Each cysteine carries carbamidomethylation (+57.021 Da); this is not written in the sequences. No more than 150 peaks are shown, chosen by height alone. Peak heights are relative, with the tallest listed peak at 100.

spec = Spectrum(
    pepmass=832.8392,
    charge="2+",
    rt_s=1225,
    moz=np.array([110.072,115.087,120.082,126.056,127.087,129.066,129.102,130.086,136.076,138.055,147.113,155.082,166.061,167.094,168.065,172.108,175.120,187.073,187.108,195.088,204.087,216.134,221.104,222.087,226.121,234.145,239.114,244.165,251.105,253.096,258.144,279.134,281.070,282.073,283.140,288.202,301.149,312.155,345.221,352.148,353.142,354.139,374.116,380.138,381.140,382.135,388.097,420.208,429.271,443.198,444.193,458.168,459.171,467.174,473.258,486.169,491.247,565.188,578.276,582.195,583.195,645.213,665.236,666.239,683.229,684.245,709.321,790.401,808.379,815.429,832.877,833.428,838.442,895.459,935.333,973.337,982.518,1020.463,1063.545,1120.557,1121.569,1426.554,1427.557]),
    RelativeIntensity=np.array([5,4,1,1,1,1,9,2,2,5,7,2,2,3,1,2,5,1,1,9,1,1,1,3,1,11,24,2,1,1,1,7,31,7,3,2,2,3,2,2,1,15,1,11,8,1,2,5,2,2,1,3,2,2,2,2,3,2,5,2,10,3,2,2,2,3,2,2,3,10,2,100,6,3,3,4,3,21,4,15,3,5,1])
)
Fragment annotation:
y1	147.113
y2	234.145
y4	420.208
y5	491.247
y6	578.276
y7	709.321
y8	808.379
y10	1020.463
y13	1426.554
b2	239.114
b3	354.139
b5	645.213
y1-H2O	129.102
y1-NH3	130.086
y2-H2O	216.134
b2-H2O	221.104
b4-H2O	467.174
int(PDV)	312.155
int(PDVM)	443.198
imm(H)	110.072
y13 isotope	1427.557
Putative IDs:
1. THDMCPDVMSAGESK, very high
Elemental formula: C65H105N19O26S3
Calculated mass: 1663.6640 Da
Error: -0.1 ppm
Explained intensity: 29%
Backbone bonds with an ion: 10 of 14
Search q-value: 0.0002
Order not fixed by the main ion series: T1-H2, M4-C5, P6-D7, G12-E13

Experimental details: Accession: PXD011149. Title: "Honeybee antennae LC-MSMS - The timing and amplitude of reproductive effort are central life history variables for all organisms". Material from Apis mellifera was analysed. The study asks why honey bees selected for royal jelly production raise far more queens, focusing on sensory differences in nurse bees. Antennal proteomes of nurse bees from unselected Italian bees and royal jelly bees (3 colonies each) were compared by label-free quantification. The digest was prepared with trypsin. The measurements were made on Q Exactive.